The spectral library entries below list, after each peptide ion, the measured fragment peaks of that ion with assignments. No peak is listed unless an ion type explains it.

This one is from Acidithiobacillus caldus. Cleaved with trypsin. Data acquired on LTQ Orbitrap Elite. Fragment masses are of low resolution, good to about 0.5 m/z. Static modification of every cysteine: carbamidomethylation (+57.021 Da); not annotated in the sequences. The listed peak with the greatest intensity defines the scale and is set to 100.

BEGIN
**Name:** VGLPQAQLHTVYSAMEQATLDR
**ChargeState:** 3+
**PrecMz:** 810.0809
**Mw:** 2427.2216
          m/z интенсивность     отнесение
=========================================
       290.07            10            y2
       403.21            15            y3
       404.19             4        y3 M+1
       487.34             5        y4-NH3
       504.28            42            y4
       505.29            12        y4 M+1
       572.81            11        b11 2+
       575.30            43            y5
       576.36             6        y5 M+1
       633.81             6    y11-H2O 2+
       642.85             9        y11 2+
       654.35            13        b12 2+
       703.41            41            y6
       704.39            17        y6 M+1
       720.34            51        y19 3+
       798.83            24        b15 2+
       832.44            58            y7
       863.45            16        b16 2+
       927.50            30 b17 2+ or b9-NH3
       953.93            10    b18-H2O 2+
       963.01            33        b18 2+
       963.51            71            y8
      1013.97            24        b19 2+
      1034.56            26            y9
      1070.08            25        b20 2+
      1080.03           100        y19 2+
      1121.53            24           y10
      1122.57            14       y10 M+1
      1144.77            15           b11
      1165.12            11        y21 2+
      1284.59            20           y11
      1285.54             6       y11 M+1
END
Confidence in the match: very strong